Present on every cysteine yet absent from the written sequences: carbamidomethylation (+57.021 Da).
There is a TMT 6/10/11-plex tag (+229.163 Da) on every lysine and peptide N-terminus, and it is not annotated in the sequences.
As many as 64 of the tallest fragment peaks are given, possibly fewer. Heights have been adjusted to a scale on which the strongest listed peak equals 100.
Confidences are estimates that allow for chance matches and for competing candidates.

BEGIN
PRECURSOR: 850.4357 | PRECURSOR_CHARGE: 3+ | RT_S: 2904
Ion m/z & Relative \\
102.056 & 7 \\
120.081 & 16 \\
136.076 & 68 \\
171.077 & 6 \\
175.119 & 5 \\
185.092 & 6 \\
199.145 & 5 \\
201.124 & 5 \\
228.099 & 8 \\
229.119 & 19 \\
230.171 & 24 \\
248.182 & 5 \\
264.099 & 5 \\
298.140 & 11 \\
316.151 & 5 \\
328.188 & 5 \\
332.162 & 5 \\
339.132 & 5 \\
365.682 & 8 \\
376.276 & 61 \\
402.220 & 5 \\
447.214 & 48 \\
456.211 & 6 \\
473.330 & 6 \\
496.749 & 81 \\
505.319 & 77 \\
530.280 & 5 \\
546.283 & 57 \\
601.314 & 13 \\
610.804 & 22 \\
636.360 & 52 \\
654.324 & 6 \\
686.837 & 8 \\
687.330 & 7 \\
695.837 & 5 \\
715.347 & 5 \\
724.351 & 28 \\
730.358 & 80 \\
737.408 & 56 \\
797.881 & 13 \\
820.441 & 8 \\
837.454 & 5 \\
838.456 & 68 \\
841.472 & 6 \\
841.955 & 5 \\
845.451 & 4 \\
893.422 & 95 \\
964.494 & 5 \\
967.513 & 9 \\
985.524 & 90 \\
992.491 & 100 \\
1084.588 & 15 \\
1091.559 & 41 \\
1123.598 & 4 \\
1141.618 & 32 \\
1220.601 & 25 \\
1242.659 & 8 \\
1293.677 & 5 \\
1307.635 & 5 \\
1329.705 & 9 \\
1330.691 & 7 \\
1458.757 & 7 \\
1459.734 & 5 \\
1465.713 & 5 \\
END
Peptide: GDAGAEYVVESTGVFTTMEK
Confidence: 99%
Error: +3.1 ppm
Share of listed intensity explained: 73%
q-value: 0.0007
Observed mass: 2548.285 Da
Specificity: one end was not made by the enzyme
Ions assigned: imm. E 102.056, imm. F 120.081, imm. Y 136.076, VV internal 199.145, VE-CO internal 201.124, VE internal 229.119, whole tag 230.171, VES-H2O internal 298.140, VES internal 316.151, VVE internal 328.188, y1 376.276, b2 402.220, y2 505.319, b4 530.280, b5 601.314, y3 636.360, b6 730.358, y4 737.408, y5-H2O 820.441, y5 838.456, b7 893.422, a8 964.494, y6-H2O 967.513, y6 985.524, b8 992.491, y7 1084.588, b9 1091.559, y8-H2O 1123.598, y8 1141.618, b10 1220.601, y9 1242.659, b11 1307.635, y10 1329.705, b13 1465.713

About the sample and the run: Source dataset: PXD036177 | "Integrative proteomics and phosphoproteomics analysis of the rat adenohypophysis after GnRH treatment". The specimen is from Rattus norvegicus. Digestion: trypsin. Precursors were fragmented using HCD; instrument: Q Exactive HF.